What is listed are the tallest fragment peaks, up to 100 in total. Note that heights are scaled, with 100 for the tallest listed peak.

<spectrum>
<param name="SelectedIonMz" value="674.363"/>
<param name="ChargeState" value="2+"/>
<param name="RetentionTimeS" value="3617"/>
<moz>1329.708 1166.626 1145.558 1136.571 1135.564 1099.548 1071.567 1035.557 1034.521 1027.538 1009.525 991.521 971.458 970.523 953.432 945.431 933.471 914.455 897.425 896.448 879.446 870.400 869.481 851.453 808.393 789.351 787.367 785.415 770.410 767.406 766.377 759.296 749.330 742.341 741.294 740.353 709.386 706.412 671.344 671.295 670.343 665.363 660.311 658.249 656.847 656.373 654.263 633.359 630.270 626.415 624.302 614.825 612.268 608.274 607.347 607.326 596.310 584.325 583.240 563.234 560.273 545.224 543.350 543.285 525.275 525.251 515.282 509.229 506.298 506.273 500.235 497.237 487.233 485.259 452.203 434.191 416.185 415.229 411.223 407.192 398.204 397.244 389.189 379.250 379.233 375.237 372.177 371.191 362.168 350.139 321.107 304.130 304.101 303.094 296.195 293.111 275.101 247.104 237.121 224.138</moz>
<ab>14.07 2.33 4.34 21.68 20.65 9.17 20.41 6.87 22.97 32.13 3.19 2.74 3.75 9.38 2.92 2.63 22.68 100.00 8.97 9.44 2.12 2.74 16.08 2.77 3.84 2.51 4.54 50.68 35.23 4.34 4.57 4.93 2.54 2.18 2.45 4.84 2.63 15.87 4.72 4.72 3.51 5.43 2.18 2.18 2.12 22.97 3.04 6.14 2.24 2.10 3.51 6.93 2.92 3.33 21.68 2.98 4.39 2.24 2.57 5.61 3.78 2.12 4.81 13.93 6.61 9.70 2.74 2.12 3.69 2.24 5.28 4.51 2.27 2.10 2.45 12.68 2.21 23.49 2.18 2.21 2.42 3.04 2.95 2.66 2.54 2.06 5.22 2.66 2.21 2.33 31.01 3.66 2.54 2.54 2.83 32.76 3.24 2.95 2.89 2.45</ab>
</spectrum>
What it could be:
1) VLTTYYTM(+15.99)LVK | 99%
PTMs: oxidation on M8 | Matched intensity: 26% | Backbone bonds with an ion: 6 of 10 | Protein match: Complement C3 (LOC106569365, A0A1S3LZ12) | Residues: 1331-1341 | Observed mass: 1346.711 Da
Fragment annotation: 296.195 is b3-H2O, 397.244 is b4-H2O, 506.298 is y4, 543.350 is y5-CH4SO, 607.347 is y5, 665.363 is prec-H2O++, 706.412 is y6-CH4SO, 770.410 is y6, 933.471 is y7, 970.523 is y8-CH4SO, 971.458 is b8-H2O, 1034.521 is y8, 1071.567 is y9-CH4SO, 1135.564 is y9, 1136.571 is y9 iso1

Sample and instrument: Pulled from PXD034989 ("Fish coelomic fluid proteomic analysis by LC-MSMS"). Protease: trypsin. Instrument for these spectra: timsTOF Pro.